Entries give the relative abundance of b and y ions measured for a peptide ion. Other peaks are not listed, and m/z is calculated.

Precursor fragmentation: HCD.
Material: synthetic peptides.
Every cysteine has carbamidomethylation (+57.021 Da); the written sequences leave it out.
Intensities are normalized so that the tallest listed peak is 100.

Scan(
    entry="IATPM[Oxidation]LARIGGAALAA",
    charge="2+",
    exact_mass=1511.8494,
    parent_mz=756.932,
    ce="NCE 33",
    ions={161.092: (40, "y2"), 185.128: (100, "b2"), 274.176: (10, "y3"), 286.176: (29, "b3"), 345.213: (1, "y4"), 520.800: (7, "b10^2+"), 530.264: (3, "b5"), 549.310: (7, "b11^2+"), 584.829: (31, "b12^2+"), 614.348: (26, "y13^2+"), 620.348: (23, "b13^2+"), 664.871: (1, "y14^2+"), 676.890: (3, "b14^2+"), 799.478: (9, "y9"), 870.516: (19, "y10"), 983.600: (20, "y11"), 1040.592: (4, "b10"), 1097.614: (3, "b11"), 1130.635: (6, "y12"), 1168.651: (9, "b12"), 1227.688: (29, "y13"), 1239.688: (26, "b13"), 1328.735: (3, "y14"), 1352.772: (6, "b14"), 1399.773: (1, "y15")}
)

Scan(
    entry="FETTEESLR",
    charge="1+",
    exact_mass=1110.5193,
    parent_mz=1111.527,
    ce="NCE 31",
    ions={175.119: (94, "y1"), 277.118: (21, "b2"), 288.203: (20, "y2"), 375.235: (82, "y3"), 378.166: (9, "b3"), 504.278: (74, "y4"), 608.256: (9, "b5"), 737.299: (20, "b6"), 824.331: (12, "b7"), 835.416: (100, "y7")}
)

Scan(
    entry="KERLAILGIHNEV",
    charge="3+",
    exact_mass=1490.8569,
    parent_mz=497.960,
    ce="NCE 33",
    ions={118.086: (14, "y1"), 299.687: (59, "b5^2+"), 356.229: (94, "b6^2+"), 391.214: (10, "y7^2+"), 412.771: (26, "b7^2+"), 441.282: (17, "b8^2+"), 497.824: (30, "b9^2+"), 498.231: (49, "y4"), 527.330: (11, "b4"), 566.353: (60, "b10^2+"), 598.367: (86, "b5"), 623.375: (41, "b11^2+"), 668.336: (100, "y6"), 682.388: (33, "y12^2+"), 687.896: (23, "b12^2+"), 711.451: (97, "b6"), 781.420: (69, "y7"), 881.557: (34, "b8"), 994.641: (26, "b9")}
)

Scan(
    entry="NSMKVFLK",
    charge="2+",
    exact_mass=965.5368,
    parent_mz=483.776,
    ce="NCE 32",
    ions={147.113: (100, "y1"), 202.082: (44, "b2"), 260.197: (38, "y2"), 317.718: (3, "y5^2+"), 333.123: (18, "b3"), 383.238: (12, "y6^2+"), 407.265: (55, "y3"), 426.754: (84, "y7^2+"), 461.218: (7, "b4"), 506.334: (73, "y4"), 560.286: (29, "b5"), 634.429: (71, "y5"), 707.354: (36, "b6"), 765.469: (76, "y6"), 820.439: (11, "b7"), 852.501: (45, "y7")}
)

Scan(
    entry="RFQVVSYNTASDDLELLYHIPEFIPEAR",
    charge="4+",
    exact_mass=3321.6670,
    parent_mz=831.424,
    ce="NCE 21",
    ions={175.119: (7, "y1"), 236.629: (3, "y4^2+"), 246.156: (3, "y2"), 432.235: (10, "b3"), 472.251: (37, "y4"), 479.753: (23, "y8^2+"), 497.759: (7, "b8^2+"), 531.304: (17, "b4"), 536.295: (7, "y9^2+"), 548.283: (67, "b9^2+"), 583.801: (13, "b10^2+"), 585.336: (3, "y5"), 604.825: (13, "y10^2+"), 627.317: (7, "b11^2+"), 630.372: (40, "b5"), 686.356: (27, "y11^2+"), 717.404: (27, "b6"), 732.404: (7, "y6"), 742.344: (13, "b13^2+"), 742.898: (20, "y12^2+"), 743.379: (17, "y19^3+"), 798.886: (3, "b14^2+"), 799.440: (30, "y13^2+"), 861.446: (3, "y7"), 863.408: (10, "b15^2+"), 863.962: (30, "y14^2+"), 869.431: (7, "y22^3+"), 880.468: (23, "b7"), 898.441: (3, "y23^3+"), 919.950: (7, "b16^2+"), 920.504: (17, "y15^2+"), 958.499: (40, "y8"), 976.492: (3, "b17^2+"), 978.017: (23, "y16^2+"), 994.510: (17, "b8"), 1026.513: (7, "b26^3+"), 1035.531: (33, "y17^2+"), 1071.583: (30, "y9"), 1079.047: (100, "y18^2+"), 1095.558: (10, "b9"), 1114.565: (53, "y19^2+"), 1126.553: (10, "b19^2+"), 1165.089: (20, "y20^2+"), 1166.595: (13, "b10"), 1183.095: (10, "b20^2+"), 1222.111: (10, "y21^2+"), 1296.142: (7, "b22^2+")}
)

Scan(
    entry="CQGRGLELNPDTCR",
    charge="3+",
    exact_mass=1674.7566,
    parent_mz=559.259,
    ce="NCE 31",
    ions={175.119: (6, "y1"), 289.096: (4, "b2"), 324.642: (49, "y5^2+"), 336.666: (4, "b6^2+"), 381.664: (2, "y6^2+"), 401.187: (21, "b7^2+"), 436.197: (25, "y3"), 457.729: (8, "b8^2+"), 514.751: (6, "b9^2+"), 551.224: (17, "y4"), 648.277: (100, "y5"), 672.325: (10, "b6"), 694.341: (12, "y12^2+"), 758.370: (3, "y13^2+"), 762.320: (16, "y6"), 801.367: (41, "b7"), 875.404: (4, "y7"), 914.451: (19, "b8"), 1028.494: (17, "b9")}
)

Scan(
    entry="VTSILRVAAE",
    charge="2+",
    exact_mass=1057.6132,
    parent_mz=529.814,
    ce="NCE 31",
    ions={148.060: (24, "y1"), 201.123: (37, "b2"), 219.098: (20, "y2"), 288.155: (2, "b3"), 290.135: (2, "y3"), 335.716: (1, "b6^2+"), 385.250: (1, "b7^2+"), 389.203: (1, "y4"), 401.239: (1, "b4"), 480.280: (2, "y9^2+"), 545.304: (12, "y5"), 658.388: (36, "y6"), 670.425: (5, "b6"), 769.493: (4, "b7"), 771.472: (15, "y7"), 840.530: (15, "b8"), 858.504: (100, "y8"), 959.552: (24, "y9")}
)

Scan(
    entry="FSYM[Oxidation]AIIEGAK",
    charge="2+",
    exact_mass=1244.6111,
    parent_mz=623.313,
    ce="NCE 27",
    ions={147.113: (11, "y1"), 218.150: (3, "y2"), 235.108: (35, "b2"), 275.171: (25, "y3"), 398.171: (10, "b3"), 404.214: (26, "y4"), 424.731: (13, "y8^2+"), 506.263: (100, "y9^2+"), 517.298: (36, "y5"), 545.206: (11, "b4"), 549.779: (15, "y10^2+"), 616.244: (9, "b5"), 630.382: (36, "y6"), 701.419: (85, "y7"), 729.328: (5, "b6"), 842.412: (2, "b7"), 848.455: (53, "y8"), 1011.518: (36, "y9"), 1098.550: (25, "y10")}
)

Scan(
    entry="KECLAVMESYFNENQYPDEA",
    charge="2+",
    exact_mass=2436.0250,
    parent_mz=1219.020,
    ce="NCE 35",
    ions={219.098: (7, "y2"), 258.145: (4, "b2"), 334.124: (11, "y3"), 418.175: (4, "b3"), 431.177: (100, "y4"), 531.260: (6, "b4"), 594.241: (25, "y5"), 602.297: (11, "b5"), 701.365: (20, "b6"), 801.352: (2, "b13^2+"), 832.406: (8, "b7"), 922.403: (3, "b15^2+"), 961.448: (7, "b8"), 1048.480: (4, "b9"), 1211.543: (4, "b10"), 1358.612: (2, "b11")}
)

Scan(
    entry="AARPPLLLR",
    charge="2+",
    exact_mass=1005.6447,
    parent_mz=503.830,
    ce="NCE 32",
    ions={143.081: (10, "b2"), 175.119: (57, "y1"), 288.203: (3, "y2"), 299.183: (62, "b3"), 303.690: (2, "b6^2+"), 306.216: (3, "y5^2+"), 354.742: (42, "y6^2+"), 360.232: (4, "b7^2+"), 396.235: (1, "b4"), 401.287: (2, "y3"), 416.774: (1, "b8^2+"), 432.793: (5, "y7^2+"), 468.311: (2, "y8^2+"), 514.371: (2, "y4"), 606.372: (16, "b6"), 611.424: (12, "y5"), 708.477: (100, "y6"), 719.456: (33, "b7"), 832.540: (26, "b8")}
)